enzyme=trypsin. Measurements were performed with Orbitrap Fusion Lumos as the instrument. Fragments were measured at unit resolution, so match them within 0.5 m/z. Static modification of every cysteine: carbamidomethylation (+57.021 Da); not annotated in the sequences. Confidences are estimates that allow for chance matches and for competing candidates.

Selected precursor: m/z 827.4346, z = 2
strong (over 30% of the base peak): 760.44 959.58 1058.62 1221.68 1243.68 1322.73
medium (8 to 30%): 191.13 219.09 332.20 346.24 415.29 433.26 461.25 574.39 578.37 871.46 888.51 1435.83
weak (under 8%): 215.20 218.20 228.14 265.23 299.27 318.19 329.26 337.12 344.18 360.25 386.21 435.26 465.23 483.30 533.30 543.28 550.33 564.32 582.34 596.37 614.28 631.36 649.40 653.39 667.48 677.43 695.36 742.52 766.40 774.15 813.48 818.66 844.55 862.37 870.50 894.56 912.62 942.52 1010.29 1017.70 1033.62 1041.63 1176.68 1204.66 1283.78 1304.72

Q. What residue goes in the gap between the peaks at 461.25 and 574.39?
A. Peak-to-peak difference 113.14; matches leucine or isoleucine (L/I), residue mass 113.08.

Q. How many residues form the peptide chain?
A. Residue count: 14.

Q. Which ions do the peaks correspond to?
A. 959.58: y8+, 1322.73: y11+, 1058.62: y9+, 1221.68: y10+, 760.44: y6+, 461.25: y4+, 888.51: y7+, 219.09: b2+, 574.39: y5+, 415.29: b4-H2O+, 871.46: y7-NH3+, 1435.83: y12+, 578.37: b5-H2O+, 191.13: a2+, 433.26: b4+, 346.24: y3+, 332.20: b3+, 1041.63: y9-NH3+, 870.50: y7-H2O+, 695.36: b6+, 1304.72: y11-H2O+, 942.52: y8-NH3+, 742.52: y6-H2O+, 596.37: b5+, 677.43: b6-H2O+, 818.66: p-H2O++, 329.26: y3-NH3+, 218.20: y2+, 1176.68: b10-NH3+, 894.56: b8+, 667.48: a6+, 1204.66: y10-NH3+, 766.40: b7+

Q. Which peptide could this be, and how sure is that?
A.
1. AFITYVAQWLDQAK [firm, 99%]